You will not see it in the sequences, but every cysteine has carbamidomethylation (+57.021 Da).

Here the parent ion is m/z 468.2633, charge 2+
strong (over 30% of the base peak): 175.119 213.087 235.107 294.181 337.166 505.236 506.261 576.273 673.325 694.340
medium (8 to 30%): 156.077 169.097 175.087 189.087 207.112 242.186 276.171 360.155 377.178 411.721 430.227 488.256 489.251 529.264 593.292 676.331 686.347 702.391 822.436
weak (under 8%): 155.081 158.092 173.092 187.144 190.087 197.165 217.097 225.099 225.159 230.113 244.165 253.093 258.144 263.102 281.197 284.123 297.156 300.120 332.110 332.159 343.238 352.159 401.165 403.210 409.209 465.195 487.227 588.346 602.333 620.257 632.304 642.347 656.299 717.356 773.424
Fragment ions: [(294.181, "y2"), (694.340, "y6"), (235.107, "int DF-CO"), (506.261, "y4"), (213.087, "int PD"), (242.186, "b2"), (593.292, "y5"), (360.155, "int PDF"), (822.436, "y7"), (276.171, "y2-H2O"), (676.331, "y6-H2O"), (189.087, "int TS"), (411.721, "y7(2+)"), (300.120, "int SPD"), (403.210, "y7-NH3(2+)"), (401.165, "int TSPD"), (225.159, "b2-NH3"), (409.209, "y3"), (343.238, "b3"), (642.347, "b6"), (263.102, "int DF")]
Candidate: LKTSPDFK 0.99
Mods: none
Chemical formula: C43H70N10O13
Calculated monoisotopic mass: 934.5124 Da
Mass error: -0.4 ppm
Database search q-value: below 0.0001
Taxon: Ruegeria pomeroyi
Observed mass: 934.512 Da
Order not shown by the fragments: F7-K8

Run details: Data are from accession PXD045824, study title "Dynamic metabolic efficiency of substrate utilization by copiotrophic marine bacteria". The study's record names Alteromonas macleodii and Ruegeria pomeroyi DSS-3. Sample details: strain: DSS-3; material: cells; medium: acetate. Proteolysis was carried out with trypsin. Acquisition was done on Orbitrap Fusion.